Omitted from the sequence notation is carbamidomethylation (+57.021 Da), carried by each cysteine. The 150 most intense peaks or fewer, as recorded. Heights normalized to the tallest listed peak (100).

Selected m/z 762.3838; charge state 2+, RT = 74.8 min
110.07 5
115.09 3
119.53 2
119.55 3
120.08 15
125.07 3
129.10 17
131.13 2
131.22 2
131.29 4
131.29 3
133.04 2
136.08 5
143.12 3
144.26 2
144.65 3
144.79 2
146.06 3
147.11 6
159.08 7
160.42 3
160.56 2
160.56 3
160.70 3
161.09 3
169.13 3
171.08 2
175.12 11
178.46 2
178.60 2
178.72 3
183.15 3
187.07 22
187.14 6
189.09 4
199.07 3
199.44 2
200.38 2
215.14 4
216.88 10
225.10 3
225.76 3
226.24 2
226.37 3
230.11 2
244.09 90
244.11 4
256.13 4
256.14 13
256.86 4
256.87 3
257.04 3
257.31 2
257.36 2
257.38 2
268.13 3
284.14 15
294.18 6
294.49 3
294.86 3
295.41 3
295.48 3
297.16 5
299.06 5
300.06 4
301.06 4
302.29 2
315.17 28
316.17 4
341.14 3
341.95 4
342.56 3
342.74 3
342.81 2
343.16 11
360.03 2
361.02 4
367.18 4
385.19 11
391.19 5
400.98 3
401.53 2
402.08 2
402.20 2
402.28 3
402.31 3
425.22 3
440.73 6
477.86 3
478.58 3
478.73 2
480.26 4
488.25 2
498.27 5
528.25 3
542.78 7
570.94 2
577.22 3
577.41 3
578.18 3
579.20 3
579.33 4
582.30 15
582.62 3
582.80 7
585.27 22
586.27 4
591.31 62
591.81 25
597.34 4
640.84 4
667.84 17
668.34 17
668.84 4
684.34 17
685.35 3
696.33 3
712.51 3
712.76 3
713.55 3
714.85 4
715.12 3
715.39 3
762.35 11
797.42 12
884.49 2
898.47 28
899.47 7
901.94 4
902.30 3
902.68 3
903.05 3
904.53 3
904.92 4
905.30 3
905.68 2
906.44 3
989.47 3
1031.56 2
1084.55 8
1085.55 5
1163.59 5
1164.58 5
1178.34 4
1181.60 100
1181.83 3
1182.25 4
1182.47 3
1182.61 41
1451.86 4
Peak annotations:
175.12	y1
391.19	y3
528.25	y4
585.27	y5
684.34	y6
797.42	y7
898.47	y8
1084.55	y9
542.78	y9^2
1181.60	y10
591.31	y10^2
640.84	y11^2
187.07	b2
244.09	b3
343.16	b4
440.73	y8-H2O^2
1163.59	y10-H2O
1164.58	y10-NH3
582.30	y10-H2O^2
159.08	a2
315.17	a4
187.14	TL-CO internal
215.14	TL internal
225.10	HS internal
256.14	PW-CO internal
284.14	PW internal
367.18	PWT-H2O internal
385.19	PWT internal
498.27	PWTL internal
597.34	PWTLV internal
110.07	imm. H
316.17	a4 isotope
582.80	y10-H2O^2 isotope
586.27	y5 isotope
591.81	y10^2 isotope
685.35	y6 isotope
899.47	y8 isotope
1085.55	y9 isotope
Assignment: DAGVPWTLVGHSER
Probability correct: 99%
PTMs: none; Elemental formula: C67H102N20O21; Monoisotopic mass: 1522.7528 Da; Explained intensity: 57%; Bonds covered: 11 of 13; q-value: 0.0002; Protein match: Triosephosphate isomerase (A0A0F7SU72); Measured neutral mass: 1522.753 Da; Stretches of unproven order: D1-A2, S12-E13

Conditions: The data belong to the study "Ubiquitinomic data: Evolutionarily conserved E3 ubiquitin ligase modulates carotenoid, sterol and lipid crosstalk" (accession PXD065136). Sample from Phaffia rhodozyma. For digestion, trypsin was used. The mass spectrometer used was Q Exactive HF-X, with HCD as the fragmentation method.